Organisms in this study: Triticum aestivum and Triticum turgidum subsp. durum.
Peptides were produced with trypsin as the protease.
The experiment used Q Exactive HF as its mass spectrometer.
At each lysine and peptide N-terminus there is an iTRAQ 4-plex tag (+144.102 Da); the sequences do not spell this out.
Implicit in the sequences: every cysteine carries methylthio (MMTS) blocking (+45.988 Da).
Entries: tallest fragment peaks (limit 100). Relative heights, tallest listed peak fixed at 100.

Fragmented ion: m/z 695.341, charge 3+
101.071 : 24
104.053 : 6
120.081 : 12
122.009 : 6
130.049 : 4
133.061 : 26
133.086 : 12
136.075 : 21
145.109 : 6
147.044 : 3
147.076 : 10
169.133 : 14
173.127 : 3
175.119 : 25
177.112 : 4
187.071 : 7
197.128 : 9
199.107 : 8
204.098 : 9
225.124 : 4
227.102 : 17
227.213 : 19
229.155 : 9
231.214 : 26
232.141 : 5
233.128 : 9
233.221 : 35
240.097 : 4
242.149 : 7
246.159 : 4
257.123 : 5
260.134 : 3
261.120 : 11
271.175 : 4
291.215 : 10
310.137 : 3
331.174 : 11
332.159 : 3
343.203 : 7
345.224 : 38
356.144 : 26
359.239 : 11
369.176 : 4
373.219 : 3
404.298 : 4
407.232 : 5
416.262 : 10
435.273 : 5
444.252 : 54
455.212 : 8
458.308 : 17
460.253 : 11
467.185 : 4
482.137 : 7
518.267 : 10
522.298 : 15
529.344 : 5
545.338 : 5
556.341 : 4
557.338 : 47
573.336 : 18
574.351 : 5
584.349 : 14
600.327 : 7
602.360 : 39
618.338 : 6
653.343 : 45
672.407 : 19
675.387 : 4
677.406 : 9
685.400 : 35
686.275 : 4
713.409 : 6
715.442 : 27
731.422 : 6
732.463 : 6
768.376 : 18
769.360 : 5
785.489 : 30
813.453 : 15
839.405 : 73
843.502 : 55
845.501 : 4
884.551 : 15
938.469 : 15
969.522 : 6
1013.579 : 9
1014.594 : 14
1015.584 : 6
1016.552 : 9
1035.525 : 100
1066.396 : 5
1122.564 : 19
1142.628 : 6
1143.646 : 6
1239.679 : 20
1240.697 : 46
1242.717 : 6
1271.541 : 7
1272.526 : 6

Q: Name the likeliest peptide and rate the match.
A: DALLQQCSPVADMSFLR
Certainty: confident, 99%

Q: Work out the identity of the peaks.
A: 101.071 imm Q; 104.053 imm M; 120.081 imm F; 145.109 tag ion; 175.119 y1; 232.141 a1; 260.134 b1; 271.175 y2-NH3; 331.174 b2; 416.262 a3; 435.273 y3; 444.252 b3; 518.267 y9(2+); 522.298 y4; 529.344 a4; 557.338 b4; 653.343 y5; 685.400 b5; 768.376 y6; 813.453 b6; 839.405 y7; 938.469 y8; 1035.525 y9; 1122.564 y10; 1271.541 y11
Likely also present: SLISGLQPEEVLVLDAVR, 3+, precursor 694.74. Ions: 345.224 b2; 458.308 b3; 545.338 b4; 573.336 y5; 602.360 b5; 715.442 b6; 785.489 y7; 843.502 b7; 884.551 y8